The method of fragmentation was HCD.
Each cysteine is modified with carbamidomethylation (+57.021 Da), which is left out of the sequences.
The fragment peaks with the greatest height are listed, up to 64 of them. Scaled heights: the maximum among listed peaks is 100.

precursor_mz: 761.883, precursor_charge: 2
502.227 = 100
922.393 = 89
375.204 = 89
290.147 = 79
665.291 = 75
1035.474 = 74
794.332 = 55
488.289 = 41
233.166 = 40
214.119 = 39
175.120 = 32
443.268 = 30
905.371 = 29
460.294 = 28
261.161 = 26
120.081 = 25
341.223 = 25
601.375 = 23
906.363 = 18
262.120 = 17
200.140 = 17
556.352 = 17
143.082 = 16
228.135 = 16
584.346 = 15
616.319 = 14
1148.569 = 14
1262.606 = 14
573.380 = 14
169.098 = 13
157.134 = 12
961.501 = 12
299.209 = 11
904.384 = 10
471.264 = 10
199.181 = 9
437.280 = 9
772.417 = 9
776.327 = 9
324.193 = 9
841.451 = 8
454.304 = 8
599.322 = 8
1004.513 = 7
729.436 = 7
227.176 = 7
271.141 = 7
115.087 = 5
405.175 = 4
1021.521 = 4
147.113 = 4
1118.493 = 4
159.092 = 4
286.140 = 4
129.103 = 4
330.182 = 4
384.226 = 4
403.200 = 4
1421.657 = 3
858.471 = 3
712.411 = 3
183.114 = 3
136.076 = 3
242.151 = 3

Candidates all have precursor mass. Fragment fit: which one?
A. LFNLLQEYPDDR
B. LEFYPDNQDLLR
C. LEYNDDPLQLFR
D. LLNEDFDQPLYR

Answer: A
Tally of matched b and y ions: 16 for A, 1 for B, 1 for C and 3 for D.

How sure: almost certain
Identified fragments:
  120.081 imm. F
  136.076 imm. Y
  175.120 y1
  199.181 int. LL-CO
  200.140 int. NL-CO
  227.176 int. LL
  228.135 int. NL
  233.166 a2
  242.151 int. LQ
  261.161 b2
  262.120 int. FN
  290.147 y2
  375.204 b3
  405.175 y3
  460.294 a4
  471.264 b4-NH3
  488.289 b4
  502.227 y4
  573.380 a5
  584.346 b5-NH3
  601.375 b5
  665.291 y5
  712.411 b6-NH3
  729.436 b6
  776.327 y6-H2O
  794.332 y6
  841.451 b7-NH3
  858.471 b7
  904.384 y7-H2O
  905.371 y7-NH3
  922.393 y7
  1004.513 b8-NH3
  1035.474 y8
  1148.569 y9
  1262.606 y10